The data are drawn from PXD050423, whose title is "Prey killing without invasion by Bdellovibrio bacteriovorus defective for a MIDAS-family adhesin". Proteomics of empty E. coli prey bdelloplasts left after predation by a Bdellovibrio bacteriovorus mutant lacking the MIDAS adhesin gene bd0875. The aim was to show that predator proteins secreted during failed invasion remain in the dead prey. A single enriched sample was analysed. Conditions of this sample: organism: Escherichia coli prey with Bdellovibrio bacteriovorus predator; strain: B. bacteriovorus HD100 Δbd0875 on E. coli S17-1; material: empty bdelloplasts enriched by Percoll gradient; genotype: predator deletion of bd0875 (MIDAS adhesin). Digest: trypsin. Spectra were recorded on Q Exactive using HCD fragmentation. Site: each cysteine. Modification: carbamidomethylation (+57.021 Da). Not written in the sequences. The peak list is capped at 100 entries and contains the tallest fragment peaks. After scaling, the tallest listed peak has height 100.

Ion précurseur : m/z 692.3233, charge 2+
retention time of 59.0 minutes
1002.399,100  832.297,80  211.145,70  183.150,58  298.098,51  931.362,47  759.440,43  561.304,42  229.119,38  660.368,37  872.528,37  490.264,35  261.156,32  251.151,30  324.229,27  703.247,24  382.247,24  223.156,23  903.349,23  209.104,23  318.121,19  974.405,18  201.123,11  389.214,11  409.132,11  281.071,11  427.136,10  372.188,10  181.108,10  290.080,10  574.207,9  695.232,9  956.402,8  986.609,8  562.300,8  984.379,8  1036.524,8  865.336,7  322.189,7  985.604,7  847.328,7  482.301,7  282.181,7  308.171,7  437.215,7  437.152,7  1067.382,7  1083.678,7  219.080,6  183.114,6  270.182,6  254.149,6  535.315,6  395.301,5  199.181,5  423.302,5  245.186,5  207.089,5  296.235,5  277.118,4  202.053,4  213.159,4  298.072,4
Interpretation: HCEFEEVAHLL [almost certain]
Elemental formula: C61H90N16O19S
Theoretical neutral mass: 1382.6289 Da
Error: +2.3 ppm
Explained intensity: 35%
Bond coverage: 8 of 10
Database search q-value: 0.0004
Neutral mass: 1382.632 Da
Peptide ends: one end was not made by the enzyme
Fragment annotation: [(1002.399, "b8"), (832.297, "b6"), (298.098, "b2"), (931.362, "b7"), (703.247, "b5"), (382.247, "y3"), (974.405, "a8"), (409.132, "b3-18"), (427.136, "b3"), (574.207, "b4"), (984.379, "b8-18"), (322.189, "int. AHL"), (308.171, "int. VAH"), (437.215, "int. EVAH"), (437.152, "int. CEF"), (245.186, "y2")]